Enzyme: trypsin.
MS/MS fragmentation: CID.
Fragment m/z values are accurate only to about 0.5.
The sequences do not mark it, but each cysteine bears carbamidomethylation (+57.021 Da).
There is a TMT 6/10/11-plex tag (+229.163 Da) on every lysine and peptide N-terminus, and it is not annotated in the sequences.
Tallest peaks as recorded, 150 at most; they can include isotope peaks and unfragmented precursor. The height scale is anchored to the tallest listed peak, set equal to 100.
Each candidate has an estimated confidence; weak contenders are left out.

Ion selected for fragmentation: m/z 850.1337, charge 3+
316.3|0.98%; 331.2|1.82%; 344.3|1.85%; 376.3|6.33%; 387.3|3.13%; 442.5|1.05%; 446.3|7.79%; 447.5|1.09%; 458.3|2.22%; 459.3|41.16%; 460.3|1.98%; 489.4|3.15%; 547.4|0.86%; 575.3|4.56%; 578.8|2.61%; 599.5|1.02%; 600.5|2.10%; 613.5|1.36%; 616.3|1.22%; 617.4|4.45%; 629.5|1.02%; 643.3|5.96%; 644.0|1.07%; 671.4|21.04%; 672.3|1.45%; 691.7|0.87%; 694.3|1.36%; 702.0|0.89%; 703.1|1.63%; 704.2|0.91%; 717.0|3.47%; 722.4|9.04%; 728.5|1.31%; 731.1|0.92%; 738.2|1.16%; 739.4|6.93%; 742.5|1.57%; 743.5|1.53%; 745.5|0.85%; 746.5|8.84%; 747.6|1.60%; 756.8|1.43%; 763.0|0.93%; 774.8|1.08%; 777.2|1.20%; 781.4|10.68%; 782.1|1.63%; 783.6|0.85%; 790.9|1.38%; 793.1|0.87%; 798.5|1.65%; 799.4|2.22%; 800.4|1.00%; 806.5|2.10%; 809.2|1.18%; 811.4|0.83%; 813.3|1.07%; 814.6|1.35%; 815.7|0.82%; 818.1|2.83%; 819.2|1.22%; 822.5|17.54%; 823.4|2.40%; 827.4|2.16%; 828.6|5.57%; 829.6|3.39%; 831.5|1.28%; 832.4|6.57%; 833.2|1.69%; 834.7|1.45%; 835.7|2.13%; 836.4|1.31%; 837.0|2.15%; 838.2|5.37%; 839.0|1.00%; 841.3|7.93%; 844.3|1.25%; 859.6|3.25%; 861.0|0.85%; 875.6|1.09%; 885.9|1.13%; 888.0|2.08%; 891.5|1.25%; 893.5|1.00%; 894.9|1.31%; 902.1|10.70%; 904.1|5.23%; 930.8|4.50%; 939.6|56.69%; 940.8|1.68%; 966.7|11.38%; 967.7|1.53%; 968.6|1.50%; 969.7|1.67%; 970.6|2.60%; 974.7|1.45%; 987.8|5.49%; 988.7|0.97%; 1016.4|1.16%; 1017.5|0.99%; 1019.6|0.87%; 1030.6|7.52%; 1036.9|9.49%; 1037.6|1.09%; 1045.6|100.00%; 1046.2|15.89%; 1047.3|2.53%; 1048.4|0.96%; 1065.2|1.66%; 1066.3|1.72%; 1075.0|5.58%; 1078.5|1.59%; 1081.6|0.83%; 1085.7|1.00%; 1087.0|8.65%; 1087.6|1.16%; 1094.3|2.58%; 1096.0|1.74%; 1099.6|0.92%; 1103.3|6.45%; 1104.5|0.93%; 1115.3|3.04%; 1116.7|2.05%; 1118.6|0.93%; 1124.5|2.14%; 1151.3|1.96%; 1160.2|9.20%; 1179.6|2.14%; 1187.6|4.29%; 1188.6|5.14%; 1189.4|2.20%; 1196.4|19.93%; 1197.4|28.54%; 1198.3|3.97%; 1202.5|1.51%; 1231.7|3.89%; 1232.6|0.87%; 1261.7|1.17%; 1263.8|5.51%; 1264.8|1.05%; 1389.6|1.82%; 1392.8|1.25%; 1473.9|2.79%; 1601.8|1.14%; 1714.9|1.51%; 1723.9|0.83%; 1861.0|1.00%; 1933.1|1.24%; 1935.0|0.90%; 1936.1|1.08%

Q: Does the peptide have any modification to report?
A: No, nothing to report.

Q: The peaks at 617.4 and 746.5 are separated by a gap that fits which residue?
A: A difference of 129.1 is observed; it matches glutamate (E), residue mass 129.0.

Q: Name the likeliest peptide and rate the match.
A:
* NDPDAGKEFEQIEQLK	99%

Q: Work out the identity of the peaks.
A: y1+ = 376.3, y2+ = 489.4, y3+ = 617.4, y4+ = 746.5, y5+ = 859.6, y6+ = 987.8, y7+ = 1116.7, y8+ = 1263.8, y11++ = 904.1, y12++ = 939.6, y14++ = 1045.6, y15++ = 1103.3, b2+ = 459.3, b4+ = 671.4, b6+ = 799.4, b9++ = 717.0, b12++ = 902.1, b13++ = 966.7, b14++ = 1030.6, b15++ = 1087.0, y3-NH3+ = 600.5, y6-NH3+ = 970.6, y14-H2O++ = 1036.9, b10++ or b6-H2O+ = 781.4, b2+ isotope = 460.3, b4+ isotope = 672.3, y4+ isotope = 747.6, b6+ isotope = 800.4, y6+ isotope = 988.7, y8+ isotope = 1264.8

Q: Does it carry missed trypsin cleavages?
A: Missed after K7; count 1.

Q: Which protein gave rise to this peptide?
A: Embigin (Emb, P21995), residues 293 to 308.

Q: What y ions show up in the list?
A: y1, y2, y3, y4, y5, y6, y7, y8, y11, y12, y14 and y15.

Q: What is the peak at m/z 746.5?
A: The peak at m/z 746.5 belongs to y4+, i.e. the last 4 residues (EQLK), charge 1+.